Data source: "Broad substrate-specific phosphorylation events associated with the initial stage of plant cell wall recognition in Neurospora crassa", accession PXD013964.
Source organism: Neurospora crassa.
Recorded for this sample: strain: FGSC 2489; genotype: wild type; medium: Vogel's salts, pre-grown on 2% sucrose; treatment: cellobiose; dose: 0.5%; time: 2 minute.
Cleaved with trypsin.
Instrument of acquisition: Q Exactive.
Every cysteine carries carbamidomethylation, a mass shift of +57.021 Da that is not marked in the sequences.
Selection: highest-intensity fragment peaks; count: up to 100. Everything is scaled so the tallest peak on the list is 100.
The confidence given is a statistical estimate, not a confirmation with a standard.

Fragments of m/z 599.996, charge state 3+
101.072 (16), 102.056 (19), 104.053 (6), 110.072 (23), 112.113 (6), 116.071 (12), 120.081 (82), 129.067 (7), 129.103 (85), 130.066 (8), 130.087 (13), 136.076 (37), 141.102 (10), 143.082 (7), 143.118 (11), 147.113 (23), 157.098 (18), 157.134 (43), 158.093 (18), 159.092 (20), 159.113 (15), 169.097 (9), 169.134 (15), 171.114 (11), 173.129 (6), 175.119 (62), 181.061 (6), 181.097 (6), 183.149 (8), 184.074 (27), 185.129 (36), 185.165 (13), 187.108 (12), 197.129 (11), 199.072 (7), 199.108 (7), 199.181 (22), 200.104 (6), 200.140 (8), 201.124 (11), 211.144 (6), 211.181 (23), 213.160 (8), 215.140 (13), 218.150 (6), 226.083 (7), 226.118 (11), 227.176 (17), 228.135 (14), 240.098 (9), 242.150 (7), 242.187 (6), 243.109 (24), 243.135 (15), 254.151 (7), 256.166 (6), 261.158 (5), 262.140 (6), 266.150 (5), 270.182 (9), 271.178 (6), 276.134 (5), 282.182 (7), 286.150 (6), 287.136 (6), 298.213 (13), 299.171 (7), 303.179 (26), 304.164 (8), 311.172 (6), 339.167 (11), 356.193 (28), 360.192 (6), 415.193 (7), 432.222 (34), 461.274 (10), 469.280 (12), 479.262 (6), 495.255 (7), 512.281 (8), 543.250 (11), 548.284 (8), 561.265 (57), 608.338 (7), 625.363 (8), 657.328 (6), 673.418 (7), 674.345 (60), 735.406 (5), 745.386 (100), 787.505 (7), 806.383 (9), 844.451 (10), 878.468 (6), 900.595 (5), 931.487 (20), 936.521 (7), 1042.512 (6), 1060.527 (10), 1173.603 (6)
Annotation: 101.072 is Q immonium | 102.056 is E immonium | 129.103 is a2 | 157.098 is b2 | 158.093 is y1-NH3 | 175.119 is y1 | 242.187 is a3 | 270.182 is b3 | 286.150 is y2-H2O | 287.136 is y2-NH3 | 304.164 is y2 | 356.193 is internal-INQ | 415.193 is y3-NH3 | 432.222 is y3 | 469.280 is internal-INQL | 495.255 is b5-NH3 | 512.281 is b5 | 543.250 is y4-H2O | 561.265 is y4 | 608.338 is b6-NH3 | 625.363 is b6 | 657.328 is y5-NH3 | 674.345 is y5 | 745.386 is y6 | 844.451 is y7 | 931.487 is y8 | 936.521 is b9-H2O | 1042.512 is y9-H2O | 1060.527 is y9 | 1173.603 is y10
Top hit: GVINQLLESVALEQER (secure, 99%)
PTMs: none; Molecular formula: C77H132N22O27; Calculated monoisotopic mass: 1796.9632 Da; Matched intensity: 43%; Cleavages seen: 13 of 15; Observed mass: 1796.966 Da